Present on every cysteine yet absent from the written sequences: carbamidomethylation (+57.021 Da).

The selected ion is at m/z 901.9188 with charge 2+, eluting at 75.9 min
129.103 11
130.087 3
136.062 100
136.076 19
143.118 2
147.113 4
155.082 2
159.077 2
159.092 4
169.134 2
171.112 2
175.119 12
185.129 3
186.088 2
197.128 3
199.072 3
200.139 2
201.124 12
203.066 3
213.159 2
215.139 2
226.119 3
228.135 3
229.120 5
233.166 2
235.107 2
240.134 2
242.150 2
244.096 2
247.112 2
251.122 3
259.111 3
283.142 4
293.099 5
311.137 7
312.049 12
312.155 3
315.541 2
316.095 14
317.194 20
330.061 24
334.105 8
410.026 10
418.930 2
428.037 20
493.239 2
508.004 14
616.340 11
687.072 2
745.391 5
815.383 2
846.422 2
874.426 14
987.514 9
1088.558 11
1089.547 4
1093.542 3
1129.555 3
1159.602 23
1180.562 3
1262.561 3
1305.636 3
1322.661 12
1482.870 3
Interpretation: DSMFYATLEEAIDAAR - 99%
Error: +2.1 ppm
Matched intensity: 34%
Observed mass: 1801.823 Da
What each peak is:
136.08	Imm-Y
175.12	y1
203.07	b2
316.10	b3-H2O
317.19	y3
334.11	b3
616.34	y6
745.39	y7
874.43	y8
987.51	y9
1088.56	y10
1159.60	y11
1305.64	y12-NH3
1322.66	y12

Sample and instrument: Runs appear to be phosphoproteomic analyses (HAMMOC phosphopeptide enrichment) of Klebsiella pneumoniae and a magA-related sample. Protein digestion was performed with trypsin.